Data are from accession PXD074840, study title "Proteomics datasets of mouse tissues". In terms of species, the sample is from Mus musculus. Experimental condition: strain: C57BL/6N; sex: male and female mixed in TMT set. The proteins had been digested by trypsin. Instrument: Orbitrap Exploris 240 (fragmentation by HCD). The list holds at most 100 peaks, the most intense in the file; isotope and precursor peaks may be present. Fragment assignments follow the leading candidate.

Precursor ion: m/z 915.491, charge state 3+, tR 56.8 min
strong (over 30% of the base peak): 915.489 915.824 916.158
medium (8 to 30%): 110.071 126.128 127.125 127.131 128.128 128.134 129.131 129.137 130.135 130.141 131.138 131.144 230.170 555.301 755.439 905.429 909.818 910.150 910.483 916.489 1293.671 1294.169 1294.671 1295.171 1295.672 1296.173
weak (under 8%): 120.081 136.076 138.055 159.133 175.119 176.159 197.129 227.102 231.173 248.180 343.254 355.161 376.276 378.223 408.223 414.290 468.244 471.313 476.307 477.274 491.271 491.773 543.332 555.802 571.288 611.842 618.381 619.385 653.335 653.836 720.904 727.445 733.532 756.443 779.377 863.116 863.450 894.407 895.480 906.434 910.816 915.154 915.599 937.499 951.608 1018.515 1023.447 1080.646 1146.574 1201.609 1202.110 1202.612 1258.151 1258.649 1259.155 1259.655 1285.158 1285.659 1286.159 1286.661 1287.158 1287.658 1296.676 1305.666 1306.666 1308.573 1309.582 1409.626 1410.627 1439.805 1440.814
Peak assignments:
126.128 reporter
127.125 reporter
127.131 reporter
128.128 reporter
128.134 reporter
129.131 reporter
129.137 reporter
130.135 reporter
130.141 reporter
131.138 reporter
131.144 reporter
136.076 imm. Y
230.170 tag ion
231.173 tag ion 13C
343.254 b1
376.276 y1
414.290 b2
476.307 y4++
543.332 b3
653.335 b9++
653.836 b9++ 13C
733.532 y2
909.818 parent-NH3+++
910.150 parent-NH3+++ 13C
910.483 parent-NH3+++ 13C2
910.816 parent-NH3+++ 13C3
915.489 parent+++
915.824 parent+++ 13C
916.158 parent+++ 13C2
916.489 parent+++ 13C3
937.499 y11++
951.608 y4
1080.646 y5
1201.609 y16++
1202.110 y16++ 13C
1202.612 y16++ 13C2
1305.666 b9
1306.666 b9 13C
1439.805 y8
1440.814 y8 13C
Proposed peptide: (tmt)-LAEQAERYDEMVESMK(tmt)K(tmt)
Posterior probability: 0.99
Modifications: a TMT 6/10/11-plex tag on the N-terminus, a TMT 6/10/11-plex tag on K16 and a TMT 6/10/11-plex tag on K17
Theoretical neutral mass: 2743.4493 Da
Matched intensity: 63%
Order not fixed by the main ion series: Q4-E6, R7-D9, E10-V12, S14-M15